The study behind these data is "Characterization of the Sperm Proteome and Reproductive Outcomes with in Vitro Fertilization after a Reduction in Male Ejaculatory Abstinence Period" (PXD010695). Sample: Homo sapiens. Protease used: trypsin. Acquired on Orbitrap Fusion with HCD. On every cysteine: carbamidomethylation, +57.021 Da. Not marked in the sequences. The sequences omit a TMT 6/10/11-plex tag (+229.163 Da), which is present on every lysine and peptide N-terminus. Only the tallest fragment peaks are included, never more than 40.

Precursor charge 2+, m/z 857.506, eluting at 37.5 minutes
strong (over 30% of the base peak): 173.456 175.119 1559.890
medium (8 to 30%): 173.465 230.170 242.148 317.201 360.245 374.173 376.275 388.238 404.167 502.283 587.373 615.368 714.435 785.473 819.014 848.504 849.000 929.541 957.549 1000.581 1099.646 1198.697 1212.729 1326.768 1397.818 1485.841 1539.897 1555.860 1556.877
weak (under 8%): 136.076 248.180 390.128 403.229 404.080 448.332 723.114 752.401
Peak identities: y1+ +R 175.119, y3+ +LN(deam) 403.229, y9+ 929.541, y10+ +A 1000.581, y11+ +V 1099.646, y12+ +L 1212.729, y13+ +N 1326.768, y14+ +A 1397.818, b1+ +S 317.201, b2+ +A 388.238, b3+ +N 502.283, b4+ +L 615.368, b5+ +V 714.435, b6+ +A 785.473, b8+ +AT 957.549, b11+ +LGA 1198.697, b14+ +ILN(deam) 1539.897, a2+ 360.245, a4+ 587.373, p-H2O++ 848.504, p-NH3++ 849.000, VAA internal 242.148, intact tag 230.170
Top candidate: SANLVAATLGAILN(deam)R
Reliability: 0.99
Mods: deamidation on N14 | Bond coverage: 10 of 14 | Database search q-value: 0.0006 | Organism: Homo sapiens | Observed mass: 1712.997 Da | Order not shown by the fragments: A7-T8, L9-A11, L13-N14